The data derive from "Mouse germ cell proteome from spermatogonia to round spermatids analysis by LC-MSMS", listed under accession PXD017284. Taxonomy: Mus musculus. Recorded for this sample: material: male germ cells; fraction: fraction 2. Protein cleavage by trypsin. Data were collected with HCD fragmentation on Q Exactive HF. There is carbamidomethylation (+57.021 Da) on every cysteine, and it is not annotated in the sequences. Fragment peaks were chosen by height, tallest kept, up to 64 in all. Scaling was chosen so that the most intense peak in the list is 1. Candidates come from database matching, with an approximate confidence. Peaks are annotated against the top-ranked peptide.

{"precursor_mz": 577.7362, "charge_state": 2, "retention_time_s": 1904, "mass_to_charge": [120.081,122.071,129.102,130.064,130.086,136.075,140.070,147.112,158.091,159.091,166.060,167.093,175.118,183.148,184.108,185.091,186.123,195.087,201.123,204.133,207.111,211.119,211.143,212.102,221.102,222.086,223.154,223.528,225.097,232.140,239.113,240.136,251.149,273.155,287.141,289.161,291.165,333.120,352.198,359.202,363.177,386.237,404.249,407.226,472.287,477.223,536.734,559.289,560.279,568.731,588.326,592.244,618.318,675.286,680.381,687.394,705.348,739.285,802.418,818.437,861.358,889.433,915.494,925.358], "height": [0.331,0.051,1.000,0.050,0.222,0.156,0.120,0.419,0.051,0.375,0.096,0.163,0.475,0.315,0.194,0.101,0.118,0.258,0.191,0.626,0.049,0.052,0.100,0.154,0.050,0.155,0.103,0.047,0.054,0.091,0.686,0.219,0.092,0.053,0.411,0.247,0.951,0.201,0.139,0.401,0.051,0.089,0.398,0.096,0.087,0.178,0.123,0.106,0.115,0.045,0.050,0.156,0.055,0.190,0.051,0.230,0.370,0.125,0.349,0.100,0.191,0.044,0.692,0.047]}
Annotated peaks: 239.113 (y4++) | 175.118 (y1+) | 159.091 (imm. W) | 861.358 (y7-CH4SO+) | 675.286 (y6-CH4SO+) | 477.223 (y4+) | 592.244 (y5+) | 212.102 (b2-H2O+) | 739.285 (y6+) | 232.140 (y2+) | 363.177 (y3+) | 158.091 (y1-NH3+) | 925.358 (y7+) | 568.731 (parent-H2O++)
Rank 1: QTWM(ox)DNMGR
Confidence: firm
Modified residues: oxidation on M4
Molecular formula: C46H71N15O16S2
Mass error: -5.7 ppm
Explained intensity: 21%
Backbone bonds with an ion: 7 of 8
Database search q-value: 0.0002
Source protein: DNA topoisomerase 2-alpha (Top2a, Q01320)
Location: 191-199
Measured neutral mass: 1153.458 Da